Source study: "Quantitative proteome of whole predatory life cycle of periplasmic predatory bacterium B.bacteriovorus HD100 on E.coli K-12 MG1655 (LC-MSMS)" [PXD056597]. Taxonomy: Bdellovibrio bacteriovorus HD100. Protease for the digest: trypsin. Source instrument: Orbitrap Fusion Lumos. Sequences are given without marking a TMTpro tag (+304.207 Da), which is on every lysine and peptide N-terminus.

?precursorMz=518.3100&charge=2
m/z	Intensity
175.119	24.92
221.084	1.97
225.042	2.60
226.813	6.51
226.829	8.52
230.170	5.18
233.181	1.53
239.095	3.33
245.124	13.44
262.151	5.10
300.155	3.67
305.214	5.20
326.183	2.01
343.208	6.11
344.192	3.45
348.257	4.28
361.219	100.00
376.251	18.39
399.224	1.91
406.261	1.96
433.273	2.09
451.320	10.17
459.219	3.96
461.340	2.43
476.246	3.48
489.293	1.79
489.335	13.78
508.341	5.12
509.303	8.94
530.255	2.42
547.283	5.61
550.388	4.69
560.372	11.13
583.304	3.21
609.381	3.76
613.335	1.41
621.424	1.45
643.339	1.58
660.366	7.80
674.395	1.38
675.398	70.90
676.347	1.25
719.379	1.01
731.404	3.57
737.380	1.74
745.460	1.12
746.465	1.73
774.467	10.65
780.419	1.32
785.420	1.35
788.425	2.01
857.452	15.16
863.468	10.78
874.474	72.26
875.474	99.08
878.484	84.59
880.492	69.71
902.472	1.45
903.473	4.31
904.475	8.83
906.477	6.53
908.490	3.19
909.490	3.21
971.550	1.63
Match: AIADVSR [60%]; or ALADVSR [40%]
Observed mass: 1034.605 Da
Fragment annotation for the first candidate:
y1 175.119
y2-NH3 245.124
y2 262.151
int(IAD) 300.155
intact tag 305.214
y3-H2O 343.208
y3-NH3 344.192
a1 348.257
y3 361.219
b1 376.251
int(IADV) 399.224
y4-NH3 459.219
a2 461.340
y4 476.246
b2 489.335
parent-H2O++ 509.303
y5-NH3 530.255
y5 547.283
b3 560.372
y6-NH3 643.339
y6 660.366
b4 675.398
b5 774.467